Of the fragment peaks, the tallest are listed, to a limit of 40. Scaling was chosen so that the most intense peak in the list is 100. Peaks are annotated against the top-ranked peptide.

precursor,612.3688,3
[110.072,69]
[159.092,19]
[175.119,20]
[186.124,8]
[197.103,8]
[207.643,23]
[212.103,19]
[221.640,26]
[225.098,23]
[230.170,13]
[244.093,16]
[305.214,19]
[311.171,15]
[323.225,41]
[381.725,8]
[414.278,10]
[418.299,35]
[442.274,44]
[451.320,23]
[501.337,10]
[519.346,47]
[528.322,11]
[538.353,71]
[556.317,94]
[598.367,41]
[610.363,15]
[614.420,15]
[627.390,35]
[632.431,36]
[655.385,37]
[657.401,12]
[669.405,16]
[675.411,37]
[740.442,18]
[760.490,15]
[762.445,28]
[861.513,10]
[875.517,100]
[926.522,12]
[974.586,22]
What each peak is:
ion	m/z
y1	451.320
y2	538.353
y3	675.411
y4	762.445
y4 2+	381.725
y5	861.513
b1	418.299
b2	519.346
b3	632.431
b4	760.490
b5	875.517
b6	974.586
y3-H2O	657.401
b2-H2O	501.337
b3-H2O	614.420
internal-SH-CO	197.103
internal-SH	225.098
internal-QD	244.093
imm. H	110.072
whole tag	305.214
Possible identities:
1) [+304.2071]-ITLQDVVSHSK[+304.2071] (99%)
Formula: C69[13C]14H141N17[15N]4O24; Protein: Ras GTPase-activating-like protein IQGAP1 (IQGAP1, P46940); Position in protein: 925-935; Protein's organism: Homo sapiens; Measured neutral mass: 1834.085 Da

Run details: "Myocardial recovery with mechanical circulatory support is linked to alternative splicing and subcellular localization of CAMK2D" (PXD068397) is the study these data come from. The sample under study is from Homo sapiens. Digestion enzyme: trypsin. Spectra were acquired on Q Exactive HF-X. These are deconvoluted peaks, so an ion of higher charge, the precursor included, can appear at its 1+ m/z.